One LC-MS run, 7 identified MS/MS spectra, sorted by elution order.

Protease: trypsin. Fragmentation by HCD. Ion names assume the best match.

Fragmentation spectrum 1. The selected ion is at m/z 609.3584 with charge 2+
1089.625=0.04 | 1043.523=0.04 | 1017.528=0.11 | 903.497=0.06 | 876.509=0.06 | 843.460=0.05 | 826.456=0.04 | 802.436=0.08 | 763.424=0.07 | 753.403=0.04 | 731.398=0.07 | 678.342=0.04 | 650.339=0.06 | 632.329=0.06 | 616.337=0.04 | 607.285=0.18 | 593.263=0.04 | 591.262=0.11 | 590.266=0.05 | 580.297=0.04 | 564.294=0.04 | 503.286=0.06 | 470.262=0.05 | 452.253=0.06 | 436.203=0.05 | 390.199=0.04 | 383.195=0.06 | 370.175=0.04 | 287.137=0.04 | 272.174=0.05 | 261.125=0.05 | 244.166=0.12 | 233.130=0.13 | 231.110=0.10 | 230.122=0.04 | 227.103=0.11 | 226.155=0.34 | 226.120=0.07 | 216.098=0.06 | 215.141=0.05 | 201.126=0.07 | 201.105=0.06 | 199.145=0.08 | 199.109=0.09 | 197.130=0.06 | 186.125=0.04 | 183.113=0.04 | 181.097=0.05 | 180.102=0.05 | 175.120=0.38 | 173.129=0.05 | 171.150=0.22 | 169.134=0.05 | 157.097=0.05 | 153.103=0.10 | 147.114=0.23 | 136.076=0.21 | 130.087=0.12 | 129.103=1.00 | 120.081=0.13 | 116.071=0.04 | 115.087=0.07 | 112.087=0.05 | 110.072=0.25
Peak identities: y1 (147.114) | y4 (436.203) | y6 (650.339) | y7 (763.424) | y8 (876.509) | y10 (1089.625) | y1-H2O (129.103) | y1-NH3 (130.087) | y6-H2O (632.329) | b2-NH3 (226.120)
Ranking:
  KNVIITISSDK	0.90
Modified residues: none
Share of listed intensity explained: 28%
Order taken from the database: N2-V3, T6-I7, S8-D10

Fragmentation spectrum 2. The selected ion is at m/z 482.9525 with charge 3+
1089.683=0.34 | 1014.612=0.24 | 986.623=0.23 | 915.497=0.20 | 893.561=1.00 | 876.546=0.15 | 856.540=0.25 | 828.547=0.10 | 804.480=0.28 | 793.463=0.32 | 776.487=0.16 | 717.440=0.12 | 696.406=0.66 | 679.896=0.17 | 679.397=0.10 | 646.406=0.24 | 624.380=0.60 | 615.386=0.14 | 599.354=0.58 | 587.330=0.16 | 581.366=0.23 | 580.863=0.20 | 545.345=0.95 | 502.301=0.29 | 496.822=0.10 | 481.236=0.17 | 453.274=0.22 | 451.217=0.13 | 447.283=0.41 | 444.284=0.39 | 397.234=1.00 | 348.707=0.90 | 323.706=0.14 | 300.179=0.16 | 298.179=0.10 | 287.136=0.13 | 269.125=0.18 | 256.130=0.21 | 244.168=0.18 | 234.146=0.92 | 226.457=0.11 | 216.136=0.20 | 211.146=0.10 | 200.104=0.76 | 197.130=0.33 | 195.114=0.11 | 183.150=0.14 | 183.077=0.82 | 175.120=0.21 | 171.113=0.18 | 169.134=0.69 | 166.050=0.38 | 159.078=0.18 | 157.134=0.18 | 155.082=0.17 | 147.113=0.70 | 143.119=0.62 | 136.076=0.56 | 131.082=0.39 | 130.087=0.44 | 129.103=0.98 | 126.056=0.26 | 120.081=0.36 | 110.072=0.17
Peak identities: y1 (147.113) | y2 (234.146) | y4 (444.284) | y8 (893.561) | y8++ (447.283) | y9++ (496.822) | y10 (1089.683) | y10++ (545.345) | y11++ (580.863) | y12++ (624.380) | b2 (200.104) | b3 (287.136) | y1-H2O (129.103) | y1-NH3 (130.087) | y2-H2O (216.136) | y13-NH3++ (679.896) | b2-NH3 (183.077) | b3-H2O (269.125) | int(SAP) (256.130) | int(PLS) (298.179) | int(PVPRPV) (646.406) | y11++ isotope (581.366)
Ranking:
  AQSAPVPRPVPLSK	0.99
Modified residues: none
Share of listed intensity explained: 46%
Order taken from the database: A1-Q2, P7-V10, P11-L12

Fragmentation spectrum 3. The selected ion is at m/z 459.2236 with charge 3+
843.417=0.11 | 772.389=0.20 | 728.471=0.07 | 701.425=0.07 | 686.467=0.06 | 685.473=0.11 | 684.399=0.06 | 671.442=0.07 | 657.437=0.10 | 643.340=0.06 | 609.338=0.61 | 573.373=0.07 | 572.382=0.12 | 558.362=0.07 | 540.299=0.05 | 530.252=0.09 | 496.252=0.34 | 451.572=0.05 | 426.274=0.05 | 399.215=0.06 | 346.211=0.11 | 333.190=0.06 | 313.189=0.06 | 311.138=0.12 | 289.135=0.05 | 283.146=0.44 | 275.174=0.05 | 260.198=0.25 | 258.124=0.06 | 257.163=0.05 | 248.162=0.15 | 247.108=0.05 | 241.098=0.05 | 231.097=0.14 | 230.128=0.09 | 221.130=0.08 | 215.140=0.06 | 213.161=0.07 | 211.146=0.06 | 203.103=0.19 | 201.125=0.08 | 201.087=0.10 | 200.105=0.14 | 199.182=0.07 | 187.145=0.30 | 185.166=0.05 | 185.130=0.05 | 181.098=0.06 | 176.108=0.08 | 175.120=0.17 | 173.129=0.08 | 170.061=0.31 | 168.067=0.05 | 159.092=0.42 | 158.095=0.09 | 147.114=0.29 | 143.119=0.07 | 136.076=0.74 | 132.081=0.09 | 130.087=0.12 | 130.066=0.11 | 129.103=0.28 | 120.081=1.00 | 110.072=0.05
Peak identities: y1 (175.120) | y3 (399.215) | y3++ (200.105) | y4 (530.252) | y5 (643.340) | y6 (772.389) | y7 (843.417) | y1-NH3 (158.095) | Imm-H (110.072) | Imm-F (120.081) | Imm-W (159.092)
Ranking:
  WFAQAELMHSR	0.98
Modified residues: none
Share of listed intensity explained: 25%
Order taken from the database: W1-Q4, H9-S10

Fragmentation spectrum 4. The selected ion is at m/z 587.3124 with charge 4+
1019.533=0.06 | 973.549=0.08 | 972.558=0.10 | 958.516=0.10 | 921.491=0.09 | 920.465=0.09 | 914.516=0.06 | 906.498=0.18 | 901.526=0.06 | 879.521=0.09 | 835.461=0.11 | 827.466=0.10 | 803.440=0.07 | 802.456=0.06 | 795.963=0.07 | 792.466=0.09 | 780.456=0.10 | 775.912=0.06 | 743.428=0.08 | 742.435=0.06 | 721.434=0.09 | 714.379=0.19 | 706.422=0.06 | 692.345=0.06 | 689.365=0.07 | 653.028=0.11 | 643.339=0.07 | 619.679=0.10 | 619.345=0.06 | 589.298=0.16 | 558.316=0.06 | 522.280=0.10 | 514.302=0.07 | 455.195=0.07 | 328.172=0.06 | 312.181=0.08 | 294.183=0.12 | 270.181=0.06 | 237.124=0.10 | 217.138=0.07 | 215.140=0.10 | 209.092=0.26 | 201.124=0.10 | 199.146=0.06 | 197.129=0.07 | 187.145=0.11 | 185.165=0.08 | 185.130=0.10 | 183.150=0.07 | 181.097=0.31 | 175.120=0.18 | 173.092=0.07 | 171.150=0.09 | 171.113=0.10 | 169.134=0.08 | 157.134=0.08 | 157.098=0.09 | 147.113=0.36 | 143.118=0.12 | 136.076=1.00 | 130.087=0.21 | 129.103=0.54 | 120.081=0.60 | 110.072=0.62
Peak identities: y1 (147.113) | y2 (294.183) | y6 (706.422) | y7 (835.461) | y8 (906.498) | y9++ (522.280) | y14++ (795.963) | y17+++ (619.345) | y18+++ (653.028) | y1-H2O (129.103) | y1-NH3 (130.087) | b2-H2O (209.092) | b12-H2O++ (643.339) | int(AV-CO) (143.118) | int(LA-CO) (157.134) | int(AV) (171.113) | int(TA) (173.092) | int(LA) (185.130) | Imm-H (110.072) | Imm-F (120.081) | Imm-Y (136.076) | y17+++ isotope (619.679)
Ranking:
  EPYTAGHHILLAHAEAVELFK	0.90
Modified residues: none
Share of listed intensity explained: 57%
Order taken from the database: E1-Y3, A5-H7, H8-A12, A16-L19
Another precursor seems to contribute: VVAVIMVGGPTK (2+, m/z 585.85): b2 (199.146) | b3 (270.181) | y7 (689.365) | y8 (802.456) | y9 (901.526) | y10 (972.558)

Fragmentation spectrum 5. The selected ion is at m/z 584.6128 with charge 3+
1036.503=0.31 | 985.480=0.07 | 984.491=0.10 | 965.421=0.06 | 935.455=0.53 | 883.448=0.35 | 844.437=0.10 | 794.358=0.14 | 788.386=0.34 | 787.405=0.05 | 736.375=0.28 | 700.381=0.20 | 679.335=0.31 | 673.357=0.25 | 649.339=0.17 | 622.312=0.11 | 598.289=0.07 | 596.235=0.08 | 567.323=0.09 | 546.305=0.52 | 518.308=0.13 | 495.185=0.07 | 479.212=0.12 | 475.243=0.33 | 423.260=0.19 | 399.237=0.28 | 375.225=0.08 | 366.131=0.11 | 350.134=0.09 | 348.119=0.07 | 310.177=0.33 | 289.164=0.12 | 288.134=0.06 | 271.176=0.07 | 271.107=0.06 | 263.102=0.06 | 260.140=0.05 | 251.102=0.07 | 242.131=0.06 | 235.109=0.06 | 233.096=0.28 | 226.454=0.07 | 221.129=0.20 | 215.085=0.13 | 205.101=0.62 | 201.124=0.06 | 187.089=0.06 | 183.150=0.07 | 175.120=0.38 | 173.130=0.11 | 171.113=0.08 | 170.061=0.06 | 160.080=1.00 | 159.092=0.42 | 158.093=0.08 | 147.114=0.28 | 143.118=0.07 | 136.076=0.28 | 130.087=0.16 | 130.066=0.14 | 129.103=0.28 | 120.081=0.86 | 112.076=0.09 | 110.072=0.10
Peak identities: y1 (175.120) | y2 (289.164) | y3 (475.243) | y4 (622.312) | y5 (679.335) | y6 (794.358) | y8 (965.421) | b3 (399.237) | b4 (546.305) | b6 (700.381) | b8 (844.437) | y1-NH3 (158.093) | a4 (518.308) | Imm-F (120.081) | Imm-W (159.092)
Ranking:
  RLEFPGSGNDGFWNR	0.99
Modified residues: none
Share of listed intensity explained: 33%
Order taken from the database: R1-E3, P5-G6
Another precursor seems to contribute: MTFDSYLYK (2+, m/z 584.27): y1 (147.114) | b2 (233.096) | y2 (310.177) | y3 (423.260) | y5 (673.357) | y6 (788.386) | y7 (935.455) | y8 (1036.503)

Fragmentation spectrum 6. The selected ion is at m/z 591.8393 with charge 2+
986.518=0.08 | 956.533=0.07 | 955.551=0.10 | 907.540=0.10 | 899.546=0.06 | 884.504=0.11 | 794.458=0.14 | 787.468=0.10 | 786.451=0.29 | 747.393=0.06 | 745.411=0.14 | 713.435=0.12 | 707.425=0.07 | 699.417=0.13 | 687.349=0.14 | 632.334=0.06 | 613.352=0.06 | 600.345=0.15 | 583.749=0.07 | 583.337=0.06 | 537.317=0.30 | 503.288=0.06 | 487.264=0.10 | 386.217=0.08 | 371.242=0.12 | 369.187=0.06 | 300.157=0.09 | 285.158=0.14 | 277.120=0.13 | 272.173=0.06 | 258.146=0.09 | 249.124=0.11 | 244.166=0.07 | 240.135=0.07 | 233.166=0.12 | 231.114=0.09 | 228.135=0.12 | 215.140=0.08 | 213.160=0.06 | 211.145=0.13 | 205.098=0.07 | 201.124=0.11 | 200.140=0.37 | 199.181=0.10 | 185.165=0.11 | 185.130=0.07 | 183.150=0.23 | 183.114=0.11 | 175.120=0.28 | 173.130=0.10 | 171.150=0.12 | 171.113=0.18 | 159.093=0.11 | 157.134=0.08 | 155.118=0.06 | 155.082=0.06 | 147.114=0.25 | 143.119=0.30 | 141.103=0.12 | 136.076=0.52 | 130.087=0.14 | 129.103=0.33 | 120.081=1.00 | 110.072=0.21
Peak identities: y1 (147.114) | y4 (503.288) | y5 (632.334) | y6 (745.411) | y8 (955.551) | b2 (228.135) | b8 (907.540) | y1-H2O (129.103) | y1-NH3 (130.087) | y2-H2O (258.146) | a2 (200.140) | parent-NH3++ (583.337)
Ranking:
  NIPIIELNEK	0.99
Modified residues: none
Share of listed intensity explained: 20%
Order taken from the database: N1-I2, P3-I4, L7-N8

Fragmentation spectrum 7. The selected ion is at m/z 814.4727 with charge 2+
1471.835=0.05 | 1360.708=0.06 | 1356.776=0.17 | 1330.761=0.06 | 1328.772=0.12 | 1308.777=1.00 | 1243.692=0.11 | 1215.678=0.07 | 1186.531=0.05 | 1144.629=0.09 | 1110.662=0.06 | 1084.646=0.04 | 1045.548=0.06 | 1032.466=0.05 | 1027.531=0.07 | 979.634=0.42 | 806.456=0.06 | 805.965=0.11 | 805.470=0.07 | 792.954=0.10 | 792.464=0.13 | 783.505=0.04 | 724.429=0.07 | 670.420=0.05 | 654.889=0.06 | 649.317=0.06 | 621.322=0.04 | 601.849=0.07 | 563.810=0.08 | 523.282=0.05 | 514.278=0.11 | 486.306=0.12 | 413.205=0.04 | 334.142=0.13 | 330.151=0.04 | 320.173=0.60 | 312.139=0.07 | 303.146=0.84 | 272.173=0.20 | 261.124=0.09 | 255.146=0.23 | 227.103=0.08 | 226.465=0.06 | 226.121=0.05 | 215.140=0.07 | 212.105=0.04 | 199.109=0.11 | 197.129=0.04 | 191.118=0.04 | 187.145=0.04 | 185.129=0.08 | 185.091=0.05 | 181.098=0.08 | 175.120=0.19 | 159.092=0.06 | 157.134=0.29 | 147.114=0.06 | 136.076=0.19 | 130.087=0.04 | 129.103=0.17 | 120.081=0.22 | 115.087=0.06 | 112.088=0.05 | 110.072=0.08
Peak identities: y1 (175.120) | y2 (272.173) | y6 (670.420) | y7 (783.505) | y9 (979.634) | y10 (1110.662) | y12 (1308.777) | y12++ (654.889) | b2 (320.173) | b5 (649.317) | b9 (1045.548) | b9++ (523.282) | b10 (1144.629) | b11 (1243.692) | b12 (1356.776) | y2-NH3 (255.146) | y13-NH3++ (724.429) | b2-NH3 (303.146) | b9-H2O (1027.531) | b9-H2O++ (514.278) | b10-H2O++ (563.810) | a5 (621.322) | a12 (1328.772) | parent-H2O++ (805.470) | parent-NH3++ (805.965) | int(PT-H2O) (181.098) | int(PV) (197.129) | int(PT) (199.109) | int(PTM-H2O) (312.139) | int(PTM) (330.151) | Imm-R-NH3 (112.088) | Imm-Y (136.076)
Ranking:
  YRPTMPVLSVVIPR	0.99
Modified residues: none
Share of listed intensity explained: 68%
Order taken from the database: Y1-R2, P3-T4, P6-V7